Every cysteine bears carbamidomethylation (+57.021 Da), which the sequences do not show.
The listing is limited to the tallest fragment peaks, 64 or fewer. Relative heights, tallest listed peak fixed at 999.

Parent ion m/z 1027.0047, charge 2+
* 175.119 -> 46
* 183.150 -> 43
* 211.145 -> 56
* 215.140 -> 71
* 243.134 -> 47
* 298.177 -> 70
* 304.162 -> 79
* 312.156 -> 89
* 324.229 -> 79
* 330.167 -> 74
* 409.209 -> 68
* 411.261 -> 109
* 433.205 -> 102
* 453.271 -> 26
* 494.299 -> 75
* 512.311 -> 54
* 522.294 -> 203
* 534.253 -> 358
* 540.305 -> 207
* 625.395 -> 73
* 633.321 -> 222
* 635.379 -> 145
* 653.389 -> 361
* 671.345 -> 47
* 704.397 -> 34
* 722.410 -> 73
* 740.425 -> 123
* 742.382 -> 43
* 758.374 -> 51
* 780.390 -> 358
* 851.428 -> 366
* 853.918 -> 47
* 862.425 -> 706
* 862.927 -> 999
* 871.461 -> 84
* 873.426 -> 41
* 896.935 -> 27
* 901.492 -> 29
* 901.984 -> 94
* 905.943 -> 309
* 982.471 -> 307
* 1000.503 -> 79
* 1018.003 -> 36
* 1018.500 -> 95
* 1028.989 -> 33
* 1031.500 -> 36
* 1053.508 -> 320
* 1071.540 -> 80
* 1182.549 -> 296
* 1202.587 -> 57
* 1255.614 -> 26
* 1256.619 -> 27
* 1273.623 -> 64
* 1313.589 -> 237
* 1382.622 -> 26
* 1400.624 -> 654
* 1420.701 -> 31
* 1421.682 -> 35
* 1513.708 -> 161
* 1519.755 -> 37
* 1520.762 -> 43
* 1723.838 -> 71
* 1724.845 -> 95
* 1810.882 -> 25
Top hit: EISPLLSMEAMAFVTEER (prob. 99%)
Modifications: none
Molecular formula: C89H145N21O30S2
Error: +2.0 ppm
Intensity explained: 94%
Protein match: Short transient receptor potential channel 4-associated protein (TRPC4AP, Q8TEL6)
Neutral mass: 2051.995 Da
Stretches of unproven order: E1-I2, P4-L5
Identified fragments:
* 175.119 -> 46 y(1)
* 183.150 -> 43 PL-CO internal
* 211.145 -> 56 PL internal
* 215.140 -> 71 a(2)
* 243.134 -> 47 b(2)
* 298.177 -> 70 ISP internal
* 304.162 -> 79 y(2)
* 312.156 -> 89 b(3)-H2O
* 324.229 -> 79 PLL internal
* 330.167 -> 74 b(3)
* 409.209 -> 68 b(4)-H2O
* 411.261 -> 109 ISPL internal
* 433.205 -> 102 y(3)
* 453.271 -> 26 ?
* 494.299 -> 75 ?
* 512.311 -> 54 a(5)
* 522.294 -> 203 b(5)-H2O
* 534.253 -> 358 y(4)
* 540.305 -> 207 b(5)
* 625.395 -> 73 a(6)
* 633.321 -> 222 y(5)
* 635.379 -> 145 b(6)-H2O
* 653.389 -> 361 b(6)
* 671.345 -> 47 PLLSME internal
* 704.397 -> 34 ?
* 722.410 -> 73 b(7)-H2O
* 740.425 -> 123 b(7)
* 742.382 -> 43 ?
* 758.374 -> 51 ?
* 780.390 -> 358 y(6)
* 851.428 -> 366 y(7)
* 853.918 -> 47 y(15)-NH3++
* 862.425 -> 706 y(15)++
* 862.927 -> 999 y(15)++ M+1
* 871.461 -> 84 b(8)
* 873.426 -> 41 ?
* 896.935 -> 27 y(16)-H2O++
* 901.492 -> 29 ?
* 901.984 -> 94 ?
* 905.943 -> 309 y(16)++
* 982.471 -> 307 y(8)
* 1000.503 -> 79 b(9)
* 1018.003 -> 36 prec-H2O++
* 1018.500 -> 95 prec-NH3++
* 1028.989 -> 33 ?
* 1031.500 -> 36 ?
* 1053.508 -> 320 y(9)
* 1071.540 -> 80 b(10)
* 1182.549 -> 296 y(10)
* 1202.587 -> 57 b(11)
* 1255.614 -> 26 b(12)-H2O
* 1256.619 -> 27 b(12)-H2O M+1
* 1273.623 -> 64 b(12)
* 1313.589 -> 237 y(11)
* 1382.622 -> 26 y(12)-H2O
* 1400.624 -> 654 y(12)
* 1420.701 -> 31 b(13)
* 1421.682 -> 35 ?
* 1513.708 -> 161 y(13)
* 1519.755 -> 37 b(14)
* 1520.762 -> 43 b(14) M+1
* 1723.838 -> 71 y(15)
* 1724.845 -> 95 y(15) M+1
* 1810.882 -> 25 y(16)

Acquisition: The sample was obtained from Homo sapiens. Cleaved with trypsin. Fragmentation = HCD.